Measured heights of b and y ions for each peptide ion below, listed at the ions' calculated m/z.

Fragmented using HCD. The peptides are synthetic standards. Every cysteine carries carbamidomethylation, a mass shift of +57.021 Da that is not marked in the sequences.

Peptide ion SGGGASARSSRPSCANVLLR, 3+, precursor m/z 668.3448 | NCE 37
145.06	25	b2
175.12	100	y1
202.08	15	b3
259.10	18	b4
288.20	5	y2
330.14	15	b5
401.29	9	y3
487.74	25	b11++
500.36	9	y4
515.28	11	y9++
614.40	11	y5
636.85	8	y11++
659.80	7	b14++
680.36	30	y12++
685.44	12	y6
695.32	8	b15++
752.34	57	b16++
801.87	38	b17++
818.38	10	b10
845.47	19	y7
858.42	57	b18++
914.96	19	b19++
1029.55	58	y9

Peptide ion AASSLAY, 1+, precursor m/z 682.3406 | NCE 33
182.08	36	y1
230.11	98	b3
253.12	55	y2
317.15	100	b4
366.20	19	y3
430.23	47	b5
453.23	9	y4
501.27	23	b6

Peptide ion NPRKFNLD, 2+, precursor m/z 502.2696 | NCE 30
134.04	14	y1
212.10	12	b2
247.13	49	y2
318.67	12	y5++
322.19	8	b5++
361.17	7	y3
368.20	19	b3
379.21	31	b6++
396.72	8	y6++
435.75	100	b7++
445.25	73	y7++
496.30	33	b4
636.34	13	y5
643.37	46	b5
757.41	54	b6
792.44	11	y6
889.49	10	y7

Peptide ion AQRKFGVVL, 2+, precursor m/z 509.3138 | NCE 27
132.10	3	y1
200.10	4	b2
231.17	21	y2
356.20	2	b3
394.23	34	b7++
443.77	100	b8++
473.80	1	y8++
484.30	5	b4
631.37	4	b5
688.39	3	b6
787.46	20	b7
886.53	2	b8

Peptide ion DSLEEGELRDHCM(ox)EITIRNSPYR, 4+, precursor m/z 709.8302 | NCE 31
175.12	16	y1
203.07	27	b2
316.15	12	b3
338.18	4	y2
445.19	8	b4
453.25	4	y7++
522.27	2	y4
560.32	12	y9++
564.94	4	y13+++
624.84	2	y10++
636.31	4	y5
655.31	14	y15+++
693.01	22	y16+++
698.36	4	y11++
736.02	6	y17+++
755.03	57	y18+++
778.37	10	y12++
798.04	73	y19+++
841.06	100	y20+++
846.90	10	y13++
878.75	25	y21+++
1144.51	4	b10

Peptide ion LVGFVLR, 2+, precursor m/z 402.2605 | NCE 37
175.12	45	y1
213.16	17	b2
270.18	2	b3
288.20	8	y2
387.27	10	y3
417.25	2	b4
534.34	7	y4
591.36	100	y5
690.43	19	y6

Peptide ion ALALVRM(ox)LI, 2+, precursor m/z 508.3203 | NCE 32
132.10	7	y1
185.13	82	b2
245.19	3	y2
256.17	43	b3
369.25	6	b4
380.74	2	y6++
386.23	4	b7++
392.22	1	y3
548.32	21	y4
624.42	4	b6
647.39	50	y5
760.47	44	y6
771.45	10	b7
831.51	100	y7
884.54	6	b8
944.60	2	y8